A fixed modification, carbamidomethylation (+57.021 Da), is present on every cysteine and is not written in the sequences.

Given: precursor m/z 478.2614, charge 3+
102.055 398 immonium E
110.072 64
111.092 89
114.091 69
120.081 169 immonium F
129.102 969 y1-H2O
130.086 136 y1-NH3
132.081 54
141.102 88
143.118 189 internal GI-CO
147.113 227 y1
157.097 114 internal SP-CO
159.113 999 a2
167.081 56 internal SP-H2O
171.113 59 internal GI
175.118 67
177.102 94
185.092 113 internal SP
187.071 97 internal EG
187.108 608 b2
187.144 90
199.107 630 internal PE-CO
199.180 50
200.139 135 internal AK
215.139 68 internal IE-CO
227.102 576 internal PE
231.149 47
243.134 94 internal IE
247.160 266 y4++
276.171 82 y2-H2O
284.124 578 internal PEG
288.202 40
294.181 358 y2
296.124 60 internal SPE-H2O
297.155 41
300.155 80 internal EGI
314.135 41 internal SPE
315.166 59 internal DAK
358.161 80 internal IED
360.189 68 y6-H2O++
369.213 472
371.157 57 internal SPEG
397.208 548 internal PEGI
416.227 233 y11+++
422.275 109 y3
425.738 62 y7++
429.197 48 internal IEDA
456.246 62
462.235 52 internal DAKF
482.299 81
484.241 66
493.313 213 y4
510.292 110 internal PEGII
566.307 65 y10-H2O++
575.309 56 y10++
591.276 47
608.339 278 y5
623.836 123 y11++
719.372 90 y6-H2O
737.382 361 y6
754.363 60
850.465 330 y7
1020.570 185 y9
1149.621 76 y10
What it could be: {"VSPEGIIEDAKFK": "confident, 99%"}
PTMs: none; Elemental formula: C65H105N15O21; Theoretical neutral mass: 1431.7609 Da; Precursor error: +1.0 ppm; Matched intensity: 87%; Bonds covered: 10 of 12; Source protein: Iron-sulfur cluster assembly scaffold protein IscU (VSAL_I0718, B6EGX6); Location: 47-59; Protein's organism: Aliivibrio salmonicida; Observed mass: 1431.762 Da

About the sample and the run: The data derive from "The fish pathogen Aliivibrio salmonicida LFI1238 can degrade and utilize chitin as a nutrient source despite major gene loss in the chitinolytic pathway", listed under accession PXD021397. The analysed material came from Aliivibrio salmonicida LFI1238. Conditions of this sample: strain: LFI1238; medium: minimal medium with 1% beta-chitin as sole carbon source; time: mid-exponential phase. The sample was digested using trypsin. Setup: Q Exactive, HCD.